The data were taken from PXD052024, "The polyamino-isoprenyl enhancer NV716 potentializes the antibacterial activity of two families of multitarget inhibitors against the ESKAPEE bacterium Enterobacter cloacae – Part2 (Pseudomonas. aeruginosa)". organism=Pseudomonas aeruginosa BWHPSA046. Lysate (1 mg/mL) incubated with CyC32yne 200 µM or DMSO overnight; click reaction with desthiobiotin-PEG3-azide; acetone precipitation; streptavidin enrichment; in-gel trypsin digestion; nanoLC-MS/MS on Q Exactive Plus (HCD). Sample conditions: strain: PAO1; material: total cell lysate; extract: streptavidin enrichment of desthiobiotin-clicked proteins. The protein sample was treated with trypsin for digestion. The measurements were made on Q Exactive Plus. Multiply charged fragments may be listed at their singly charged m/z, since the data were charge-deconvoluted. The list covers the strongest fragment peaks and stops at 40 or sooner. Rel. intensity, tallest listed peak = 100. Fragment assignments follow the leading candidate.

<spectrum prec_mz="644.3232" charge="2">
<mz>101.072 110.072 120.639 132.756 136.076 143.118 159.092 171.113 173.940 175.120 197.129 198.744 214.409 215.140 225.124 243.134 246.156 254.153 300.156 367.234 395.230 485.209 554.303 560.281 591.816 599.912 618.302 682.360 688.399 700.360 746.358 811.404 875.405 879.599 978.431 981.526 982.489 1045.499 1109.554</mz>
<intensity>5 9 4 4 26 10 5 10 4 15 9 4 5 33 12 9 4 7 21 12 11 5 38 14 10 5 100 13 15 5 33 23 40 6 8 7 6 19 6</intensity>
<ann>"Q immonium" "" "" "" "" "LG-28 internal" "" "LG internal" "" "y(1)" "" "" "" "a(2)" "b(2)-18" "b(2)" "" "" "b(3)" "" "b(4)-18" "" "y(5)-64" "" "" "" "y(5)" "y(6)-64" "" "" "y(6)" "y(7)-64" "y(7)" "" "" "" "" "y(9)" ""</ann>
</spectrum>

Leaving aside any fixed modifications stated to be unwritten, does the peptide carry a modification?
Yes. Modification list: oxidation on M9.

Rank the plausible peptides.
{"ELGLEQPAM(+15.99)QR": "99%"}